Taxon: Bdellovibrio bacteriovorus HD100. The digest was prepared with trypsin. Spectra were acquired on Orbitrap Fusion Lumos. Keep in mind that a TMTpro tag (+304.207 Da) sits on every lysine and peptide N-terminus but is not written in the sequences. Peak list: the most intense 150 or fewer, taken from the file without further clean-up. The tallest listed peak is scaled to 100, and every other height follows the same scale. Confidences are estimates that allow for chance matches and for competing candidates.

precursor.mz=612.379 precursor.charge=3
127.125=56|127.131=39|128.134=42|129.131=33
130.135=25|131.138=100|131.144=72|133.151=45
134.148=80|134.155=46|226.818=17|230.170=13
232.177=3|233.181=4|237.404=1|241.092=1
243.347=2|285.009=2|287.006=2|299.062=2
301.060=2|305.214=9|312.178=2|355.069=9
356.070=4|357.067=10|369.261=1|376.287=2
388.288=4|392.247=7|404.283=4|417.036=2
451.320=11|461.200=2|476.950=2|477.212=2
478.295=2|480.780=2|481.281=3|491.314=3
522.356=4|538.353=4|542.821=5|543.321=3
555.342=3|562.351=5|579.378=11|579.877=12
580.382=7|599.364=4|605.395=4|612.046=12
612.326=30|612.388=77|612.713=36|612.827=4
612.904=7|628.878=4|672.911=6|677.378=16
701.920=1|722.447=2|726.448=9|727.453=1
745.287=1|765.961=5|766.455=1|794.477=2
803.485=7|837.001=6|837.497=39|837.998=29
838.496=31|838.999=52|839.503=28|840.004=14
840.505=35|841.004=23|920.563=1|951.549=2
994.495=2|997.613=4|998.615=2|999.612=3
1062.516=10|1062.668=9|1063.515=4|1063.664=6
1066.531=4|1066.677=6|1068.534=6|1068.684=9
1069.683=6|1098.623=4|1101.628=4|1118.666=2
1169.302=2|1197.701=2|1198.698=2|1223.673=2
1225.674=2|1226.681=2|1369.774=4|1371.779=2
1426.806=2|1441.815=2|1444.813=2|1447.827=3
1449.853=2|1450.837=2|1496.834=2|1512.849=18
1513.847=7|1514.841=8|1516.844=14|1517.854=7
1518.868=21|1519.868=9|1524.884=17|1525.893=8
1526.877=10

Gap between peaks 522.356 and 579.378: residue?
The gap equals 57.022 and corresponds to glycine (G), which has a residue mass of 57.021.

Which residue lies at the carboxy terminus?
Residue: lysine (K).

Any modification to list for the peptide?
No modification to report.

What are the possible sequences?
SVADKFGAK [confident, 99%]

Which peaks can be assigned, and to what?
451.320 y1; 522.356 y2; 579.378 y3; 726.448 y4; 579.877 y5^2; 672.911 y7^2; 722.447 y8^2; 392.247 b1; 491.314 b2; 562.351 b3; 677.378 b4; 555.342 b5^2; 628.878 b6^2; 305.214 intact tag; 127.125 reporter; 127.131 reporter; 128.134 reporter; 129.131 reporter; 130.135 reporter; 131.138 reporter; 131.144 reporter; 133.151 reporter; 134.148 reporter; 134.155 reporter; 580.382 y5^2 isotope; 727.453 y4 isotope

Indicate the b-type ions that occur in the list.
b1, b2, b3, b4, b5 and b6.

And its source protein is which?
Leucine dehydrogenase (Bd2028, Q6MLI1), residues 217 to 225.

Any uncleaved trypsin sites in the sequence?
No cut occurred after K5, so the count is 1.